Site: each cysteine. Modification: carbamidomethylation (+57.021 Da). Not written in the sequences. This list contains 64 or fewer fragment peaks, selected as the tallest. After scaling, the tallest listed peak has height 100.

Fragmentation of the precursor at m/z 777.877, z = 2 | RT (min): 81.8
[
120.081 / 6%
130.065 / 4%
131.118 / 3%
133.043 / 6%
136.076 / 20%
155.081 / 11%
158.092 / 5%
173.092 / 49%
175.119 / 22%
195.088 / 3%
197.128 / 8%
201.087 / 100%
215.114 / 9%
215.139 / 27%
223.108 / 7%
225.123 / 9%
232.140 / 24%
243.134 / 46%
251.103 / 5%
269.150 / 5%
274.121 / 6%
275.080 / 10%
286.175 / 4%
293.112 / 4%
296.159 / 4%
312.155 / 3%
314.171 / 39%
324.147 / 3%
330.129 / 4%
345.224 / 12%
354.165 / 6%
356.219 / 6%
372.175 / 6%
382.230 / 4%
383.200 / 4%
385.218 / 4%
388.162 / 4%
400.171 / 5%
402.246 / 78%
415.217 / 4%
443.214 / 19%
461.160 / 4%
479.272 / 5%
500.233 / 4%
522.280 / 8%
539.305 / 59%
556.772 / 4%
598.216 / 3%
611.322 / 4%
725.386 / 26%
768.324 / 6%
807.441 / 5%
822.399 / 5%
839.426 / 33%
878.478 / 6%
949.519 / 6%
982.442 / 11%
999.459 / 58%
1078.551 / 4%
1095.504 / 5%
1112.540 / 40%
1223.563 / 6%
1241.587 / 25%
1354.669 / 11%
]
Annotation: y1 = 175.12; y2 = 232.14; y3 = 345.22; y4 = 402.25; y5 = 539.31; y6 = 725.39; y7 = 839.43; y8 = 999.46; y8 2+ = 500.23; y9 = 1112.54; y9 2+ = 556.77; y10 = 1241.59; y11 = 1354.67; b2 = 201.09; b3 = 314.17; b4 = 443.21; y1-NH3 = 158.09; y2-NH3 = 215.11; y4-NH3 = 385.22; y5-NH3 = 522.28; y7-NH3 = 822.40; y10-H2O = 1223.56; b3-H2O = 296.16; a2 = 173.09; a3 = 286.18; a4 = 415.22; int HG = 195.09; int EL-CO = 215.14; int EL-H2O = 225.12; int EL = 243.13; int LC = 274.12; int CN = 275.08; int WH = 324.15; int ELE-H2O = 354.17; int LEL = 356.22; int ELE = 372.18; int LCN = 388.16; int CNW = 461.16; int CNWH = 598.22; Imm-C(cam) = 133.04
Putative peptide: AELELCNWHGLGR
Assignment confidence: 0.99
Theoretical neutral mass: 1553.7409 Da
Share of listed intensity explained: 84%
Bonds covered: 11 of 12
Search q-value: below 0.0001
Protein: Phosphoserine aminotransferase (serC, B4ET24)
Residues: 22-34
Observed mass: 1553.739 Da
Order not shown by the fragments: A1-E2

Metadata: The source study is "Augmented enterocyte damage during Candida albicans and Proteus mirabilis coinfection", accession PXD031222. The study's record names Candida albicans and Proteus mirabilis HI4320. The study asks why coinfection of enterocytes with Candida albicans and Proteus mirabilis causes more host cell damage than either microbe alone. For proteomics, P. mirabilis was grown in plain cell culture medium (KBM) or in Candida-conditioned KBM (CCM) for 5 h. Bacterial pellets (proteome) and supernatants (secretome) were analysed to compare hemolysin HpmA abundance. Conditions of this sample: strain: HI4320; medium: KBM cell culture medium; treatment: none (unconditioned medium); time: 5 h. Digestion was done with trypsin. Data were collected on Q Exactive HF.